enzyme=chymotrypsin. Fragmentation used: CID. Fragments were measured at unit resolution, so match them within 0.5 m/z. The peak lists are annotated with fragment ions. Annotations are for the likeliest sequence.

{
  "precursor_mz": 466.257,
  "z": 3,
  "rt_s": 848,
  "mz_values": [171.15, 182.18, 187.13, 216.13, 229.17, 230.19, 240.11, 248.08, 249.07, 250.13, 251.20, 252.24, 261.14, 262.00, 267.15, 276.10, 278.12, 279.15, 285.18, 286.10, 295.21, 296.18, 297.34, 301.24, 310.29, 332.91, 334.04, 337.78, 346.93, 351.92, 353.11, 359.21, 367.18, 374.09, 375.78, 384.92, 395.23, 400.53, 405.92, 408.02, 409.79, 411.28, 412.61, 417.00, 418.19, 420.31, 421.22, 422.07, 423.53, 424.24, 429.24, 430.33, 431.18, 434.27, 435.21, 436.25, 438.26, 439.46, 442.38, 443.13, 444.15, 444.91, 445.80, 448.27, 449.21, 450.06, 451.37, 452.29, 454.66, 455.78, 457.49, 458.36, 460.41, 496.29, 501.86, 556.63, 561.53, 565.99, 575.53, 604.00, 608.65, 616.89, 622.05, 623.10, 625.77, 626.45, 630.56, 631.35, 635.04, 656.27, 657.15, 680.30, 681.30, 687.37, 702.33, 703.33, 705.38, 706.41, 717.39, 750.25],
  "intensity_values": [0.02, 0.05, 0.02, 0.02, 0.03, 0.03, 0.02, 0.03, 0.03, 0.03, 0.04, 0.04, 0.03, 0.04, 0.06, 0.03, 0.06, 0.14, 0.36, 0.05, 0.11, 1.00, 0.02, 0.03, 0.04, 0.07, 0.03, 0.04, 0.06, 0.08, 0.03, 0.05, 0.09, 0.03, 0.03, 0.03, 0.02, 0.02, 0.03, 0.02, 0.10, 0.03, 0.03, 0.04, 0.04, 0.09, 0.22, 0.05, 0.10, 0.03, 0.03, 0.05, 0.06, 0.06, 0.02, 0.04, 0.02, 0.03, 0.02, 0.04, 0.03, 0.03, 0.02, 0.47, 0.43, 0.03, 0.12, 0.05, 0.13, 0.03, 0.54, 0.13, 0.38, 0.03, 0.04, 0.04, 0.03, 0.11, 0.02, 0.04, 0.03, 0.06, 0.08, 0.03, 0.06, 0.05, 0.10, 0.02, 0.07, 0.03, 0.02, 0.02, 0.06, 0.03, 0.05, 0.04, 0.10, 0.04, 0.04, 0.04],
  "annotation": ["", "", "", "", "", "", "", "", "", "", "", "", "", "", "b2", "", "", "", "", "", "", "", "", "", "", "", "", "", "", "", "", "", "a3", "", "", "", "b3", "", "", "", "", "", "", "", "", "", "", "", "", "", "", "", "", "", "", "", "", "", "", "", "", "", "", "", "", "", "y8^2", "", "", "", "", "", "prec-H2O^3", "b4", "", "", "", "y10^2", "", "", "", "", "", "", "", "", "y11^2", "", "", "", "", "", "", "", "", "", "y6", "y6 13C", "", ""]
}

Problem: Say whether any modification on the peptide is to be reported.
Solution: No reportable modification.

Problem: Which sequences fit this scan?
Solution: HEKTPVSDRVTK, probability 99%

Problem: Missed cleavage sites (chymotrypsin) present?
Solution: Count: 0.

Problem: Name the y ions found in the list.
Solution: y6, y8, y10 and y11.

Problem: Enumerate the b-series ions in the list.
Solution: b2, b3 and b4.

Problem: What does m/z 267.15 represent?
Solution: m/z 267.15 is identified as b2, representing the first 2 residues (HE), charge 1+.